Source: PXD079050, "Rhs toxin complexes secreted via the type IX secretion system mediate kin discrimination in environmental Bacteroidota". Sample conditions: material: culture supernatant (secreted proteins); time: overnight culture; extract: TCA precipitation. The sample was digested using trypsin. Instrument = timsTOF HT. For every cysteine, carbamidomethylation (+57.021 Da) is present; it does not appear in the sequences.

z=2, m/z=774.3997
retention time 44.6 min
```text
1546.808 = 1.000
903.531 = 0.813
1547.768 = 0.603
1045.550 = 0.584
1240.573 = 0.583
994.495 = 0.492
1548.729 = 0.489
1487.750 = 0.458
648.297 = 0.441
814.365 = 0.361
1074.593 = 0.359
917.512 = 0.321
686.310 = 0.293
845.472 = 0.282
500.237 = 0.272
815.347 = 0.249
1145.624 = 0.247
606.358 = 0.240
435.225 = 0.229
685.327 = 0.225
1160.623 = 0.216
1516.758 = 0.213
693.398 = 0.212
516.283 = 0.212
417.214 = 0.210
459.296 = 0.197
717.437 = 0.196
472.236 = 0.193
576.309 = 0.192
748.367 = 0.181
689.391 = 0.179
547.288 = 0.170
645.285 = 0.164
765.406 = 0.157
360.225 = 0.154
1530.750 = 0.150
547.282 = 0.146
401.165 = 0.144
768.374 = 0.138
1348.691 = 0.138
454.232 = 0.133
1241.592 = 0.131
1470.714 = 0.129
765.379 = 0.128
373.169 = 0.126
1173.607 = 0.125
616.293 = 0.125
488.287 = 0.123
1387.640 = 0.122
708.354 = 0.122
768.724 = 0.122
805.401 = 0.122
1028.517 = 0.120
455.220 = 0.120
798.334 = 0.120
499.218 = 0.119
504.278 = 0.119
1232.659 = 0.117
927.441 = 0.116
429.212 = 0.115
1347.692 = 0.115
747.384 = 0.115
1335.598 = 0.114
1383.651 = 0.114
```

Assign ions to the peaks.
360.225 [y3], 459.296 [y4], 606.358 [y5], 693.398 [y6], 903.531 [y8], 1074.593 [y10], 1232.659 [y12], 1347.692 [y13], 645.285 [b7], 765.406 [precursor-H2O++], 1348.691 [y13 iso1]

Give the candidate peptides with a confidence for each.
VTDASGNPLSFVVNK (confidence 90%)
Likely interfering peptide: VGDEVEAEVLTLDR, charge 2, m/z 772.90; its peaks: 401.165 [b4], 500.237 [b5], 504.278 [y4], 845.472 [y7], 1045.550 [y9]